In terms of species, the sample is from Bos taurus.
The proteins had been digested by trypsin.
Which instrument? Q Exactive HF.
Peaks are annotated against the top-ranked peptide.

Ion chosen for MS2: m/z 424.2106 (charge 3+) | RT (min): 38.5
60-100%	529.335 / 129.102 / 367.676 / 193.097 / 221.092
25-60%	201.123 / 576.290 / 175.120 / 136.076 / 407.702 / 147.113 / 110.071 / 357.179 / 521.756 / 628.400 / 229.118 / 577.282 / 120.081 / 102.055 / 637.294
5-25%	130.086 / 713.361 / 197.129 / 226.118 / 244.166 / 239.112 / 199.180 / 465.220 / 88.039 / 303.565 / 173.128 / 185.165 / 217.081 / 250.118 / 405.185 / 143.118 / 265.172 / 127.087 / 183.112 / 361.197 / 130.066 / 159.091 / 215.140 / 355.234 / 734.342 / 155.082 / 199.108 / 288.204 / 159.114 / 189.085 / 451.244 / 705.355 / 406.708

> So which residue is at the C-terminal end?
Arginine, symbol R.

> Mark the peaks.
175.12 = y1 +R; 288.20 = y2 +L; 576.29 = y5 +GC[+71.0371]G; 713.36 = y6 +H; 357.18 = y6²⁺; 407.70 = y7²⁺ +T; 465.22 = y8²⁺ +D; 521.76 = y9²⁺ +L; 229.12 = b2 +VE; 577.28 = y10-H2O²⁺; 734.34 = b7-H2O; 367.68 = b7-H2O²⁺; 201.12 = a2; 88.04 = Imm-D; 102.06 = Imm-E; 110.07 = Imm-H

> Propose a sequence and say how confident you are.
VELDTHGC[+71.0371]GLR, probability 0.99